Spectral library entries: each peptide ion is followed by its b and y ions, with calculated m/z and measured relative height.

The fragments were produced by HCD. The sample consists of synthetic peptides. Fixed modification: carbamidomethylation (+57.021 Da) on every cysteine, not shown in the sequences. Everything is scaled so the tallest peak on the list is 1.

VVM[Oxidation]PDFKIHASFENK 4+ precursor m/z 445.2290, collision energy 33
m/z 131.081 | intensity 0.026 | id y2++
m/z 147.113 | intensity 0.333 | id y1+
m/z 199.144 | intensity 0.333 | id b2+
m/z 261.156 | intensity 0.846 | id y2+
m/z 346.180 | intensity 0.205 | id b3+
m/z 390.198 | intensity 0.154 | id y3+
m/z 407.552 | intensity 0.103 | id y10+++
m/z 416.701 | intensity 0.359 | id y7++
m/z 473.243 | intensity 0.205 | id y8++
m/z 478.245 | intensity 0.385 | id y12+++
m/z 506.587 | intensity 0.179 | id b13+++
m/z 527.257 | intensity 0.128 | id y13+++
m/z 537.267 | intensity 0.333 | id y4+
m/z 610.825 | intensity 0.590 | id y10++
m/z 624.299 | intensity 0.590 | id y5+
m/z 668.338 | intensity 0.308 | id y11++
m/z 695.336 | intensity 0.641 | id y6+
m/z 716.865 | intensity 1.000 | id y12++
m/z 790.382 | intensity 0.026 | id y13++
m/z 832.395 | intensity 0.590 | id y7+
m/z 945.479 | intensity 0.282 | id y8+
m/z 1073.574 | intensity 0.077 | id y9+
m/z 1220.642 | intensity 0.026 | id y10+

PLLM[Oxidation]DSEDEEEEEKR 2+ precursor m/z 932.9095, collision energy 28
m/z 175.119 | intensity 0.330 | id y1+
m/z 211.144 | intensity 0.860 | id b2+
m/z 303.214 | intensity 0.350 | id y2+
m/z 324.228 | intensity 0.580 | id b3+
m/z 432.257 | intensity 0.220 | id y3+
m/z 471.264 | intensity 0.340 | id b4+
m/z 561.299 | intensity 0.130 | id y4+
m/z 586.291 | intensity 0.380 | id b5+
m/z 640.268 | intensity 0.100 | id y10++
m/z 690.342 | intensity 0.170 | id y5+
m/z 771.299 | intensity 0.140 | id y12++
m/z 802.365 | intensity 0.100 | id b7+
m/z 819.384 | intensity 0.310 | id y6+
m/z 827.841 | intensity 1.000 | id y13++
m/z 884.383 | intensity 0.200 | id y14++
m/z 917.392 | intensity 0.180 | id b8+
m/z 948.427 | intensity 0.410 | id y7+
m/z 1063.454 | intensity 0.270 | id y8+
m/z 1192.496 | intensity 0.180 | id y9+
m/z 1279.528 | intensity 0.680 | id y10+
m/z 1394.555 | intensity 0.600 | id y11+
m/z 1541.591 | intensity 0.320 | id y12+
m/z 1654.675 | intensity 0.150 | id y13+

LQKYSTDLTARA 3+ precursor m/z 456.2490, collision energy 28
m/z 209.624 | intensity 0.040 | id y4++
m/z 242.150 | intensity 0.160 | id b2+
m/z 246.156 | intensity 0.040 | id y2+
m/z 266.166 | intensity 0.050 | id y5++
m/z 317.193 | intensity 0.260 | id y3+
m/z 361.198 | intensity 0.010 | id b6++
m/z 370.245 | intensity 0.020 | id b3+
m/z 418.241 | intensity 1.000 | id y4+
m/z 418.711 | intensity 0.150 | id b7++
m/z 475.253 | intensity 0.010 | id b8++
m/z 525.777 | intensity 0.010 | id b9++
m/z 531.325 | intensity 0.370 | id y5+
m/z 533.308 | intensity 0.040 | id b4+
m/z 563.299 | intensity 0.420 | id y10++
m/z 620.340 | intensity 0.030 | id b5+
m/z 627.328 | intensity 0.150 | id y11++
m/z 646.352 | intensity 0.280 | id y6+
m/z 721.388 | intensity 0.020 | id b6+
m/z 747.400 | intensity 0.070 | id y7+
m/z 834.432 | intensity 0.120 | id y8+
m/z 836.415 | intensity 0.200 | id b7+
m/z 949.499 | intensity 0.010 | id b8+
m/z 997.495 | intensity 0.160 | id y9+